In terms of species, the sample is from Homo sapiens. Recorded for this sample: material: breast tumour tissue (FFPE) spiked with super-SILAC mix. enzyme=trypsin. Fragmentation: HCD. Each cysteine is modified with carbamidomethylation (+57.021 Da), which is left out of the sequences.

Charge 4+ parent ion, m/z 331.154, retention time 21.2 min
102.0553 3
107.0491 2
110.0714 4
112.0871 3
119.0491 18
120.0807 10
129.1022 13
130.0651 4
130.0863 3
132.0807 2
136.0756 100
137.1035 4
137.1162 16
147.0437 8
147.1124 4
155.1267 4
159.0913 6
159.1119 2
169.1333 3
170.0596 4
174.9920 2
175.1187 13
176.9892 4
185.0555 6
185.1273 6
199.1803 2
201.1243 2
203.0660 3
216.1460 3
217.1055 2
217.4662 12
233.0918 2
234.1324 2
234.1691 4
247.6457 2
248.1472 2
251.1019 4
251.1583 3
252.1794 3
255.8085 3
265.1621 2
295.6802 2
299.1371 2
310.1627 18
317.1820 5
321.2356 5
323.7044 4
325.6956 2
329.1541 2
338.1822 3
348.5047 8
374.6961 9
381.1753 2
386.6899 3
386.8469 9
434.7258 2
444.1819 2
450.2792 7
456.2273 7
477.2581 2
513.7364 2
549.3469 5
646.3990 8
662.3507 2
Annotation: imm(R-NH3) at 112.0871, imm(Y) at 136.0756, y1 at 175.1187, y4^3 at 217.4662, y3^2 at 247.6457, a2 at 251.1019, y5^3 at 255.8085, y6^3 at 310.1627, y4-NH3^2 at 317.1820, y4^2 at 325.6956, y7^3 at 348.5047, y5-NH3^2 at 374.6961, y8^3 at 386.8469, y6-NH3^2 at 456.2273, y3-NH3 at 477.2581, y7-NH3^2 at 513.7364
Peptide: YDDYDRYRR
Confidence in the match: 0.99
Close rivals: none close
Modifications: none
Explained intensity: 49%
Bonds covered: 7 of 8
Protein's organism: Homo sapiens